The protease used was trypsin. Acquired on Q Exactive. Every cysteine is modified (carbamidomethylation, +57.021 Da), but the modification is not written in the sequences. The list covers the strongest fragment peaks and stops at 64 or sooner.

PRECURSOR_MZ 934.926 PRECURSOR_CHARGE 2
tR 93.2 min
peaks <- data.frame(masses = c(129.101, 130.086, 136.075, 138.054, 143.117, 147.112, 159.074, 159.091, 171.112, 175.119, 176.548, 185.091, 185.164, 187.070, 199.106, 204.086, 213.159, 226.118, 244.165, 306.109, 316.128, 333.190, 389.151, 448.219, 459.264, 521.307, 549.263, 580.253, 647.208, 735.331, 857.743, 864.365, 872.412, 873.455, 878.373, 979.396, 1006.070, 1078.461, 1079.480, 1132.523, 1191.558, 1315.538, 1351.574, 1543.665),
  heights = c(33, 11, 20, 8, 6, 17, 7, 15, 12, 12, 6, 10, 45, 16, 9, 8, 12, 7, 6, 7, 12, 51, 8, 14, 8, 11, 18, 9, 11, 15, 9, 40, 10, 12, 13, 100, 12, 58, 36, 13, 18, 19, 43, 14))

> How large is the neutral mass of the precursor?
It comes to 1867.837 Da, via (m/z − 1.00728) × 2.

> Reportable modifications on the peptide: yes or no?
Yes, oxidation on M5.

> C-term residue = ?
K, that is, lysine.

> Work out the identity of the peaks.
y1-H2O at 129.101 | y1-NH3 at 130.086 | int. LG-CO at 143.117 | y1 at 147.112 | int. GT at 159.074 | imm. W at 159.091 | int. LG at 171.112 | a2 at 185.164 | int. EG at 187.070 | b2 at 213.159 | int. GTM[Oxidation] at 306.109 | y2 at 333.190 | y3 at 448.219 | y4 at 549.263 | y6 at 735.331 | y7 at 864.365 | y8 at 979.396 | y9 at 1078.461 | y11 at 1351.574

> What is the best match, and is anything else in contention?
VLGTM[Oxidation]CLVDEGETDWK (almost certain, 99%)

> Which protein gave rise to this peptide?
Inorganic pyrophosphatase (MEDL_43869, A0A8S3TC42), residues 157 to 172.

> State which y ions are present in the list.
y1, y2, y3, y4, y6, y7, y8, y9 and y11.